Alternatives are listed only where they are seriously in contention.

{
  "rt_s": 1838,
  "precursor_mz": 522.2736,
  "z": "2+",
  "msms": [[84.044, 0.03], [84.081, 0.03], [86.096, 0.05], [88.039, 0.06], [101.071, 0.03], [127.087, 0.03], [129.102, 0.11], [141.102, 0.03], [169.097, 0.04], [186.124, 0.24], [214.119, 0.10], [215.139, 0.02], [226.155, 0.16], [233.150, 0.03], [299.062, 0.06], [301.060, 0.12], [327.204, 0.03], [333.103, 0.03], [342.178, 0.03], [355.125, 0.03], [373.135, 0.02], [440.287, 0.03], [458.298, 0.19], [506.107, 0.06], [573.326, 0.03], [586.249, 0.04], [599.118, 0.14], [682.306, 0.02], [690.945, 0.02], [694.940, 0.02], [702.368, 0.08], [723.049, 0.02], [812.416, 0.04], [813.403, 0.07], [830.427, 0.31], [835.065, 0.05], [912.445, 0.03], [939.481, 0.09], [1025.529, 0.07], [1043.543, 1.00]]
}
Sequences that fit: {"NVQEDPKTL": 0.99}
Modified residues: none; Chemical formula: C44H74N12O17; Monoisotopic mass: 1042.5295 Da; Precursor error: +3.0 ppm; Share of listed intensity explained: 70%; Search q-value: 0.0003; Protein: Zinc finger C3H1 domain-containing protein (ZFC3H1, O60293); Taxon: Homo sapiens; Neutral mass: 1042.533 Da; Order taken from the database: N1-V2, P6-K7
Marked peaks: y2 at 233.150 | y4 at 458.298 | y5 at 573.326 | y6 at 702.368 | y7 at 830.427 | b2 at 214.119 | b3 at 342.178 | b5 at 586.249 | b8 at 912.445 | y2-H2O at 215.139 | y4-H2O at 440.287 | y7-H2O at 812.416 | y7-NH3 at 813.403 | a2 at 186.124 | precursor at 1043.543 | int PKT at 327.204 | int QED-H2O at 355.125 | int QED at 373.135 | imm(E-H2O) at 84.044 | imm(K-NH3) at 84.081 | imm(L/I) at 86.096 | imm(D) at 88.039 | imm(Q) at 101.071

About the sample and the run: The sample originates from Homo sapiens. Conditions of this sample: run type: fraction series; strain: SK-N-MC expressing HLA-A*02:01; material: cells; health: Ewing sarcoma; treatment: untreated; extract: HLA class I peptides (bb7.2 immunoprecipitation); fraction: 1. No protease was used to prepare these peptides. Instrument for these spectra: Orbitrap Fusion.